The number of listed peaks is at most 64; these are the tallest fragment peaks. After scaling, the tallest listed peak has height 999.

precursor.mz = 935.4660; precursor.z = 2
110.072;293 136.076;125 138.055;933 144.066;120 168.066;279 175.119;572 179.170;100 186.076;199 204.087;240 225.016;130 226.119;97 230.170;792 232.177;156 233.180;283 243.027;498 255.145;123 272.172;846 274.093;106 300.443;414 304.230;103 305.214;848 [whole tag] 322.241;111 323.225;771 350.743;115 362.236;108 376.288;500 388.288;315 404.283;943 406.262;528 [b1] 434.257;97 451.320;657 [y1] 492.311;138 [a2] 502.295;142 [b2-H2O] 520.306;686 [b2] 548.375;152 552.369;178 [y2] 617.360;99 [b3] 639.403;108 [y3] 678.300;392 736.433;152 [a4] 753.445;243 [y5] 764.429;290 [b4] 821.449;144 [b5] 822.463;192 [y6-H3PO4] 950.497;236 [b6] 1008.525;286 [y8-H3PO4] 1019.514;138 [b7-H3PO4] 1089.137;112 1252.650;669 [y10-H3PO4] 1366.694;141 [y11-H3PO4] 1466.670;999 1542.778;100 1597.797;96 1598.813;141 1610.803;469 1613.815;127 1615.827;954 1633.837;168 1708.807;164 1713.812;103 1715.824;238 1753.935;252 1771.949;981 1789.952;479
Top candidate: [TMTpro]-TNPFGES[Phospho]GGSTK[TMTpro] [near certain]
Modifications: a TMTpro tag on the N-terminus, phosphorylation on S7 and a TMTpro tag on K12; Formula: C65[13C]14H127N16[15N]4O29P; Calculated monoisotopic mass: 1868.9167 Da; Precursor mass error: +0.4 ppm; Share of listed intensity explained: 28%; Source protein: DCC-interacting protein 13-alpha (APPL1, Q9UKG1); Residues: 479-490; Order not shown by the fragments: none

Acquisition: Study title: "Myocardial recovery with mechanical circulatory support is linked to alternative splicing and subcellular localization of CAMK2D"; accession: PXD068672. The sample analysed here came from Homo sapiens. The study looks for molecular signatures of myocardial recovery after left ventricular assist device (LVAD) support in heart failure. Paired pre- and post-LVAD left ventricular samples from responders and non-responders, plus non-failing control hearts, were profiled by TMTpro quantitative proteomics and phosphoproteomics. Recorded for this sample: material: left ventricular myocardium. The protease used was trypsin. Note that the instrument was Q Exactive HF-X. The software merged each recognised isotope cluster into one peak at charge 1.